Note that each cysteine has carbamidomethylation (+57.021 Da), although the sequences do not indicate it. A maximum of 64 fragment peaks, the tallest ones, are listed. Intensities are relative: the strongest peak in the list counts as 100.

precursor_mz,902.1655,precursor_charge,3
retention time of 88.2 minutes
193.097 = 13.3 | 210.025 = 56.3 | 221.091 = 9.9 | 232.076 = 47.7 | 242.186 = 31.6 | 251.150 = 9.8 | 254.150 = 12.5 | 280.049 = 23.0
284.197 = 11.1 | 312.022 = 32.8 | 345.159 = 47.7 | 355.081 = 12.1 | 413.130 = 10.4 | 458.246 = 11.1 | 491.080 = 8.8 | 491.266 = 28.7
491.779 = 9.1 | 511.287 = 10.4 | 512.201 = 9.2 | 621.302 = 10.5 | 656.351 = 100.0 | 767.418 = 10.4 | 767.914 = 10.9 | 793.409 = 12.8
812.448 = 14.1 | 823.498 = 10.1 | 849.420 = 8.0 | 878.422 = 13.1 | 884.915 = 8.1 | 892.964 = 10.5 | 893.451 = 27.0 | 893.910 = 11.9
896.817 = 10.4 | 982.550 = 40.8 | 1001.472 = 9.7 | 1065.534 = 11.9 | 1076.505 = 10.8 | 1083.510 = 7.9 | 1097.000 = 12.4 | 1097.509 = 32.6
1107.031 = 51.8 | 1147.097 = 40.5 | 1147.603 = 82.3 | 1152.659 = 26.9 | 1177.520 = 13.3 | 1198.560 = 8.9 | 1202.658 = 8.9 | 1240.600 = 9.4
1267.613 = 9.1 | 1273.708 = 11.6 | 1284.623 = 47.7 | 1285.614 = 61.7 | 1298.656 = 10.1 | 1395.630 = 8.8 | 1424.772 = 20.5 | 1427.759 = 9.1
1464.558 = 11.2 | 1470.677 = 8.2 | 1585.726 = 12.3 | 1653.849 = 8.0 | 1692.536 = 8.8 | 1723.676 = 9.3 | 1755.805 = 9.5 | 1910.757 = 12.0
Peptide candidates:
* GLLKPGGTVVEGTAGNTGIGLAHICLAK (0.90)
Modifications: only the fixed ones
Mass error: +0.2 ppm
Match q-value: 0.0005
From protein: Cysteine synthase 1 (NEMVEDRAFT_v1g118014, A7SH12)
Location: 55-82
Neutral mass: 2703.475 Da
Residues the ladder does not order: G1-L3, P5-V9, V10-E11, G12-A14, G15-T17, G18-I19, G20-L21, A22-I24, C25-K28
Peak identities: 284.197 -> b3, 491.266 -> y4, 491.779 -> y9²⁺, 767.914 -> b17-H2O²⁺, 812.448 -> y7, 823.498 -> b9, 982.550 -> y9, 1147.097 -> y24²⁺, 1147.603 -> y24²⁺+i, 1152.659 -> y11, 1202.658 -> y25-NH3²⁺, 1424.772 -> y14, 1653.849 -> y17

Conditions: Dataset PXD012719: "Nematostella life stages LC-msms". Taxonomy: Nematostella vectensis. Proteolytic enzyme: trypsin. Spectra were acquired by HCD fragmentation; the instrument was Q Exactive.